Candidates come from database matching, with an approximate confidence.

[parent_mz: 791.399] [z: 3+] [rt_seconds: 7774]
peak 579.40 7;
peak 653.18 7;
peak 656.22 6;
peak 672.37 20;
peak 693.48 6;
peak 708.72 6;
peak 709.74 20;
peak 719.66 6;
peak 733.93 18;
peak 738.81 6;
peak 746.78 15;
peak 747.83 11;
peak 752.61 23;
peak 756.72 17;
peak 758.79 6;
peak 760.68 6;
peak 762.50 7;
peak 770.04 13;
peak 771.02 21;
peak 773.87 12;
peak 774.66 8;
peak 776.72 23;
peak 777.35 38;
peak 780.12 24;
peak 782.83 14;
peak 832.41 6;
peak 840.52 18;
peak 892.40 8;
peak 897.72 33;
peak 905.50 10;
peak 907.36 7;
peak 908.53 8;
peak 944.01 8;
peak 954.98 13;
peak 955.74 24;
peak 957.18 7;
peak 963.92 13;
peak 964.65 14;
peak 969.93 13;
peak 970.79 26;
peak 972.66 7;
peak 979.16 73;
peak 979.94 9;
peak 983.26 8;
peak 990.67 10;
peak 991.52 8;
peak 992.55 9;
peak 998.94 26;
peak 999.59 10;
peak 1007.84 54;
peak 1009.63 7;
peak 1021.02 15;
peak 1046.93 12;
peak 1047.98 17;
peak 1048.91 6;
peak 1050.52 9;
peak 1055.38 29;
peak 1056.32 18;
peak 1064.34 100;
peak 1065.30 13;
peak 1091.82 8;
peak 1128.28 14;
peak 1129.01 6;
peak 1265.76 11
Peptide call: FNAIGSGFSGGLAALC[+57.0215]RNYGLQV
Posterior probability: 0.99
Alternative assignments: n/a
Formula: C105H162N30O31S; Monoisotopic mass: 2371.1743 Da; Explained intensity: 40%; Source protein: Uncharacterized protein YceE (yceE, O34384); Organism: Bacillus subtilis; Stretches of unproven order: F1-A3, G5-S9, G10-L15
Ions assigned:
ion	m/z
y5	579.40
y6	693.48
y14++	746.78
b16++	762.50
b8-NH3	777.35
y7-NH3	832.41
b17++	840.52
b18++	897.72
y19++	963.92
b19++	979.16
y8-NH3	992.55
b20++	1007.84
y8	1009.63
y20++	1021.02
b21++	1064.34
b22++	1128.28

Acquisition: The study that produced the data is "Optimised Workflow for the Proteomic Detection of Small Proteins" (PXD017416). Sample: Bacillus subtilis subsp. subtilis str. 168. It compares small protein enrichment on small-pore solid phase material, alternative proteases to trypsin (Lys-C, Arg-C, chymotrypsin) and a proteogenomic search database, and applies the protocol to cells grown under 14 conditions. Experimental condition: strain: 168 trp+; material: cells; extract: Lys-C digest; method: LTQ Orbitrap Elite, CID. Proteolytic enzyme: trypsin. Tandem mass spectra were obtained by CID. Fragments were measured at unit resolution, so match them within 0.5 m/z.